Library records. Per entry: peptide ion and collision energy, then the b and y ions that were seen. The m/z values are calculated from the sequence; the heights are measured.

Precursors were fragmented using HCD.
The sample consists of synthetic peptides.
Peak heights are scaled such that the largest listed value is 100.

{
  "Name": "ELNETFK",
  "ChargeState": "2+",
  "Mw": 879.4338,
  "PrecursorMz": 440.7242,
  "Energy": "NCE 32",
  "Mz": [147.113, 243.134, 294.181, 319.661, 357.177, 376.203, 395.229, 524.271, 587.267, 638.314, 751.398],
  "ab": [77, 7, 88, 2, 2, 2, 80, 37, 1, 100, 9],
  "ann": ["y(1)", "b(2)", "y(2)", "y(5)++", "b(3)", "y(6)++", "y(3)", "y(4)", "b(5)", "y(5)", "y(6)"]
}

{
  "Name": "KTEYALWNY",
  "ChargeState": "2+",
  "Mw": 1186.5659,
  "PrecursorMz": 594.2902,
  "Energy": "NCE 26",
  "Mz": [182.081, 230.150, 296.124, 359.193, 446.732, 482.203, 503.753, 522.256, 593.293, 595.287, 666.325, 706.377, 892.456, 1006.499],
  "ab": [40, 2, 42, 5, 8, 14, 4, 8, 25, 4, 2, 100, 60, 35],
  "ann": ["y(1)", "b(2)", "y(2)", "b(3)", "b(7)++", "y(3)", "b(8)++", "b(4)", "b(5)", "y(4)", "y(5)", "b(6)", "b(7)", "b(8)"]
}

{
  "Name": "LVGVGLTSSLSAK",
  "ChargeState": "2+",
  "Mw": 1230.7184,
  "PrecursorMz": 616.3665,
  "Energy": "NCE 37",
  "Mz": [147.113, 213.160, 218.150, 270.181, 305.182, 369.250, 418.266, 426.271, 505.298, 592.330, 693.378, 806.462, 863.483, 962.552, 1019.573, 1118.642],
  "ab": [13, 84, 10, 84, 37, 2, 19, 2, 23, 32, 55, 14, 100, 10, 85, 5],
  "ann": ["y(1)", "b(2)", "y(2)", "b(3)", "y(3)", "b(4)", "y(4)", "b(5)", "y(5)", "y(6)", "y(7)", "y(8)", "y(9)", "y(10)", "y(11)", "y(12)"]
}

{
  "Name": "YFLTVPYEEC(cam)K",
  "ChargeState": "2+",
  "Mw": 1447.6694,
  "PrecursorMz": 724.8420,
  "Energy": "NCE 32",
  "Mz": [147.113, 307.143, 311.139, 413.176, 424.223, 436.186, 525.271, 565.229, 728.292, 825.345, 924.413, 1025.461, 1138.545, 1285.613],
  "ab": [1, 14, 39, 4, 5, 7, 4, 9, 5, 100, 16, 17, 17, 1],
  "ann": ["y(1)", "y(2)", "b(2)", "y(6)++", "b(3)", "y(3)", "b(4)", "y(4)", "y(5)", "y(6)", "y(7)", "y(8)", "y(9)", "y(10)"]
}

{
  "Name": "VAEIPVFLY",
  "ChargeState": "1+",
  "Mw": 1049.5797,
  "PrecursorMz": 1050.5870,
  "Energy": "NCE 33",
  "Mz": [171.113, 182.081, 295.165, 300.155, 413.239, 442.234, 510.292, 541.302, 609.361, 638.355, 751.439, 756.429],
  "ab": [35, 2, 9, 100, 21, 12, 11, 3, 5, 67, 4, 21],
  "ann": ["b(2)", "y(1)", "y(2)", "b(3)", "b(4)", "y(3)", "b(5)", "y(4)", "b(6)", "y(5)", "y(6)", "b(7)"]
}

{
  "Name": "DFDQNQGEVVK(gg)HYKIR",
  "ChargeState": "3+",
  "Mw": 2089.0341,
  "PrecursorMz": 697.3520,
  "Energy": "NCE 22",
  "Mz": [263.103, 378.130, 479.783, 506.188, 529.317, 578.851, 579.361, 620.231, 643.372, 671.883, 716.420, 735.912, 748.290, 792.934, 856.963, 914.477],
  "ab": [29, 15, 5, 6, 6, 4, 5, 7, 2, 42, 3, 32, 4, 69, 37, 100],
  "ann": ["b(2)", "b(3)", "y(6)++", "b(4)", "y(7)++", "y(8)++", "y(4)", "b(5)", "y(9)++", "y(10)++", "y(5)", "y(11)++", "b(6)", "y(12)++", "y(13)++", "y(14)++"]
}

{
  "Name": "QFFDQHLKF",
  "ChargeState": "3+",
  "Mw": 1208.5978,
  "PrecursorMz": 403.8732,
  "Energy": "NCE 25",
  "Mz": [166.086, 272.666, 294.181, 336.695, 394.208, 407.265, 467.743, 522.767, 541.277, 544.324, 672.383, 787.410, 934.478],
  "ab": [55, 8, 21, 14, 73, 15, 100, 30, 9, 16, 6, 16, 3],
  "ann": ["y(1)", "y(4)++", "y(2)", "y(5)++", "y(6)++", "y(3)", "y(7)++", "b(8)++", "y(8)++", "y(4)", "y(5)", "y(6)", "y(7)"]
}

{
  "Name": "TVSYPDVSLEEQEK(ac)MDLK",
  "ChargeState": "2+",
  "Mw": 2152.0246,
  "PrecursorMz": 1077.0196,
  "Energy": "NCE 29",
  "Mz": [147.113, 201.123, 260.197, 288.155, 375.224, 506.264, 676.370, 805.412, 851.914, 933.471, 1062.514, 1191.556, 1304.640, 1391.672, 1490.741, 1605.768, 1702.820],
  "ab": [15, 100, 25, 74, 21, 22, 22, 18, 57, 35, 39, 44, 25, 74, 20, 14, 58],
  "ann": ["y(1)", "b(2)", "y(2)", "b(3)", "y(3)", "y(4)", "y(5)", "y(6)", "y(14)++", "y(7)", "y(8)", "y(9)", "y(10)", "y(11)", "y(12)", "y(13)", "y(14)"]
}

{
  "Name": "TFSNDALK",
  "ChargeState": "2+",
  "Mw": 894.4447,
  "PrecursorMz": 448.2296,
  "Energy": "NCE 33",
  "Mz": [147.113, 249.123, 260.197, 331.234, 397.706, 446.261, 560.304, 647.336, 794.404],
  "ab": [16, 9, 15, 13, 1, 7, 9, 100, 13],
  "ann": ["y(1)", "b(2)", "y(2)", "y(3)", "y(7)++", "y(4)", "y(5)", "y(6)", "y(7)"]
}